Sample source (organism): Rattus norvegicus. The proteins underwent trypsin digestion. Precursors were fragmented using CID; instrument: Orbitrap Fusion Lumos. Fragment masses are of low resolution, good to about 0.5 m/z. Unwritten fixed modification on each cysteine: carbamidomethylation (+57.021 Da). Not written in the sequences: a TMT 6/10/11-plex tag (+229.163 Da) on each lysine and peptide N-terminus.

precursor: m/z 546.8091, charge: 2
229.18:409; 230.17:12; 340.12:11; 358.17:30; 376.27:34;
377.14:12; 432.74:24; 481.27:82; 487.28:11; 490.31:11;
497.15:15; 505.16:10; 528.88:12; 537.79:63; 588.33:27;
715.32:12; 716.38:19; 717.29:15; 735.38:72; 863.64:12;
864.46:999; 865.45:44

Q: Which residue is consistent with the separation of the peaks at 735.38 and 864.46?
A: The peaks are 129.08 apart, matching glutamate (E) with residue mass 129.04.

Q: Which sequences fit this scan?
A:
#1 GSLTFEPL - confident

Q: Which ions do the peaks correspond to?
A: y2 at 229.18, y3 at 358.17, b7 2+ at 481.27, precursor-H2O 2+ at 537.79, b5 at 735.38, b6 at 864.46, b6 isotope at 865.45

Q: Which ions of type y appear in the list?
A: y2 and y3.

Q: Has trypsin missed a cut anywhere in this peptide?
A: There are none.

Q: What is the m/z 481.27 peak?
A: The m/z 481.27 peak is b7 2+, meaning the first 7 residues (GSLTFEP), charge 2+.

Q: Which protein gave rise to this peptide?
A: Xaa-Pro aminopeptidase 1 (Xpnpep1, O54975), residues 555 to 562.